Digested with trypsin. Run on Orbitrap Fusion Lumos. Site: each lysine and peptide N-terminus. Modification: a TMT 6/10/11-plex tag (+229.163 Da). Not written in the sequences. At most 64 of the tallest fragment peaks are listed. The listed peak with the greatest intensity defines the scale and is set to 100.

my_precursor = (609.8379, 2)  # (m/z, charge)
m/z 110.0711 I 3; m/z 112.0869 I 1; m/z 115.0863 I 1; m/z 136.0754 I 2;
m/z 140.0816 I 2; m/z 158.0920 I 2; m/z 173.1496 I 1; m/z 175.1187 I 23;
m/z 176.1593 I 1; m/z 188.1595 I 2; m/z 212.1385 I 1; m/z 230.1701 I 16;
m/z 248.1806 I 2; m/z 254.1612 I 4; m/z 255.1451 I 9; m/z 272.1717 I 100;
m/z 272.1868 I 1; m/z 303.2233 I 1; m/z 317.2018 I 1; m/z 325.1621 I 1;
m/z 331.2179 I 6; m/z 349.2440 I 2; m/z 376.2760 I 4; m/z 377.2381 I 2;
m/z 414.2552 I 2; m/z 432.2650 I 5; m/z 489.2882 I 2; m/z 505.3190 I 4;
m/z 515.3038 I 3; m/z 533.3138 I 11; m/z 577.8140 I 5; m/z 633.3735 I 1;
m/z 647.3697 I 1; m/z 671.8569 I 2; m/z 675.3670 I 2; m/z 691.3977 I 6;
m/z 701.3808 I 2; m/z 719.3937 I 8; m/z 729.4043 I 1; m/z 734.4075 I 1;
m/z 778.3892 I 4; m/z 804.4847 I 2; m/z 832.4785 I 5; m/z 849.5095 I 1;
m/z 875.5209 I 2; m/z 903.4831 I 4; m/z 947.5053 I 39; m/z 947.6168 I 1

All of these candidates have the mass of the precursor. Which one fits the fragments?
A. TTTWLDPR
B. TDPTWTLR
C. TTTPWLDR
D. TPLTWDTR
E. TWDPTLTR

Option A, TTTWLDPR. Matched fragment ions of the b and y series: 8 for A, 2 for B, 4 for C, 2 for D and 2 for E.

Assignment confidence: almost certain
Peaks accounted for: 175.1187 y1, 272.1717 y2, 331.2179 b1, 432.2650 b2, 533.3138 b3, 719.3937 b4, 832.4785 b5, 947.5053 b6, 158.0920 y1-NH3, 254.1612 y2-H2O, 255.1451 y2-NH3, 414.2552 b2-H2O, 515.3038 b3-H2O, 701.3808 b4-H2O, 303.2233 a1, 505.3190 a3, 691.3977 a4, 804.4847 a5, 112.0869 immonium R-NH3, 230.1701 tag ion